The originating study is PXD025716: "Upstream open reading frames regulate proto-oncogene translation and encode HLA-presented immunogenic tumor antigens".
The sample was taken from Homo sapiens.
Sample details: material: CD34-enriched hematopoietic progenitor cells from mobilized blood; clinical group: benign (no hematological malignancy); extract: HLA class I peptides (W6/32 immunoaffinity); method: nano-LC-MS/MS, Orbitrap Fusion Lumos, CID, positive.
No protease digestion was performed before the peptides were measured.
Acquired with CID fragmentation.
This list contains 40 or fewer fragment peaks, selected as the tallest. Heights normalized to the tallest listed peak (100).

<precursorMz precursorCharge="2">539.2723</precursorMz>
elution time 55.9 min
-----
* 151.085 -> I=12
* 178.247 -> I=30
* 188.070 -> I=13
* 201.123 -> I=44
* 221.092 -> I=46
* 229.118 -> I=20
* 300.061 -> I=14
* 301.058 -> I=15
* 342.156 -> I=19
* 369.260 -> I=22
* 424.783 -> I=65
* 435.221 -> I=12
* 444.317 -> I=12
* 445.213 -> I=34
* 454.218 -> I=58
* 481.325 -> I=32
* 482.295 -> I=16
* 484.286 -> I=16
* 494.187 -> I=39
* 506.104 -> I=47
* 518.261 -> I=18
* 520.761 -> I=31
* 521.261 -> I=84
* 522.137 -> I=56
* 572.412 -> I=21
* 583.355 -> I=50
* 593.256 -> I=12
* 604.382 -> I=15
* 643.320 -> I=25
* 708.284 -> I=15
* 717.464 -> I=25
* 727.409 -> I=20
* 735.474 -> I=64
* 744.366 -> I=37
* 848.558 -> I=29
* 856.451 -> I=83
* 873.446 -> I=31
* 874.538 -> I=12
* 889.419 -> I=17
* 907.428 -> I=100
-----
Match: AVYTTTVHW
Assignment confidence: very strong
Elemental formula: C51H72N12O14
Theoretical neutral mass: 1076.5291 Da
Matched intensity: 27%
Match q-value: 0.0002
Protein's organism: Homo sapiens
Neutral mass: 1076.530 Da
Residues whose order the peaks leave open: A1-V2, T5-V7
Marked peaks: y2+ at 342.16 | b4+ at 435.22 | y7-H2O++ at 445.21 | y7++ at 454.22 | b5-H2O+ at 518.26 | y5+ at 643.32 | y6+ at 744.37 | b8+ at 873.45 | y7-H2O+ at 889.42 | y7+ at 907.43
Probable second peptide in the scan: DIIYKKIAL [z=2] - b2+ at 229.12 | y4+ at 444.32 | y5+ at 572.41 | y6+ at 735.47 | y7+ at 848.56 | b7+ at 874.54